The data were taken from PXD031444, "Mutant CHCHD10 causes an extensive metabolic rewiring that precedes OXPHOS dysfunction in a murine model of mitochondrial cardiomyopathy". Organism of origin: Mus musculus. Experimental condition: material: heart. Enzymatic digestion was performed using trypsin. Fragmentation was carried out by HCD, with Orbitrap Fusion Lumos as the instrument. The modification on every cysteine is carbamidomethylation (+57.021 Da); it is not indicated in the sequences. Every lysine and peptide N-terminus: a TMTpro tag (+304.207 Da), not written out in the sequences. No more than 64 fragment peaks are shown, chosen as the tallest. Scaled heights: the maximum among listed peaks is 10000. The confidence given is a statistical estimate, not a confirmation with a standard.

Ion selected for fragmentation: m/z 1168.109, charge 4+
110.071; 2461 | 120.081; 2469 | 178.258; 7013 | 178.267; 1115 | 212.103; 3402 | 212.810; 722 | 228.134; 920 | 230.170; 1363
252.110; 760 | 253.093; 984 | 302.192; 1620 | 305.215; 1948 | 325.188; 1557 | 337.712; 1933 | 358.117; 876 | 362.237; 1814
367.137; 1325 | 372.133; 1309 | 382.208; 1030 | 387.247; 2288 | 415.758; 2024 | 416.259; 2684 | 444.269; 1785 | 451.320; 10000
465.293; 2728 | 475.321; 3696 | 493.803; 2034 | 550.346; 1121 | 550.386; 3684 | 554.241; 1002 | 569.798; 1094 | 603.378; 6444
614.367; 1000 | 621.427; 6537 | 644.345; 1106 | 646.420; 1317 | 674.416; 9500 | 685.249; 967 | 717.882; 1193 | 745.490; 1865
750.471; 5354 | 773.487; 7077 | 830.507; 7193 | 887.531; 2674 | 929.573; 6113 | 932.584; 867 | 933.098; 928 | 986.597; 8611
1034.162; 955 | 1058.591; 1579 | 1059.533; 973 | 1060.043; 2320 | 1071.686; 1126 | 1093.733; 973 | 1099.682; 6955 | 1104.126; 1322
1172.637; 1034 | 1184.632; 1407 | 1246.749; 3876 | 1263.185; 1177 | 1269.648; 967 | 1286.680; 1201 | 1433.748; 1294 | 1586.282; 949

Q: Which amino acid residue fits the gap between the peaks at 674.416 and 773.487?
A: Here the gap is 99.071, a match for valine (V) with its residue mass of 99.068.

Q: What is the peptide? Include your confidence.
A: {"GLQAVGVGIFPNLGLVNHDCWPNCTVIFNNGNHEAVK": "high, 99%"}

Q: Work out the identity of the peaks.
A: 451.320 is y1, 550.386 is y2, 621.427 is y3, 750.471 is y4, 887.531 is y5, 444.269 is y5^2+, 1058.591 is y7, 1172.637 is y8, 1286.680 is y9, 1433.748 is y10, 1059.533 is y16^2+, 362.237 is b1, 475.321 is b2, 603.378 is b3, 674.416 is b4, 773.487 is b5, 830.507 is b6, 929.573 is b7, 986.597 is b8, 1099.682 is b9, 1246.749 is b10, 1269.648 is y9-17, 646.420 is a4, 745.490 is a5, 1071.686 is a9, 212.103 is internal-PN, 228.134 is internal-NL, 252.110 is internal-NH, 253.093 is internal-HD, 325.188 is internal-PNL, 367.137 is internal-NHD, 372.133 is internal-PNC, 382.208 is internal-PNLG, 110.071 is immonium H, 120.081 is immonium F, 305.215 is cleaved tag, 1060.043 is y16^2+ isotope

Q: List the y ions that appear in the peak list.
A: y1, y2, y3, y4, y5, y7, y8, y9, y10 and y16.

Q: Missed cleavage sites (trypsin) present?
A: No missed cleavages.

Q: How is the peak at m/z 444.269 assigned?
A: At m/z 444.269 the ion is y5^2+, which denotes the last 5 residues (HEAVK), charge 2+.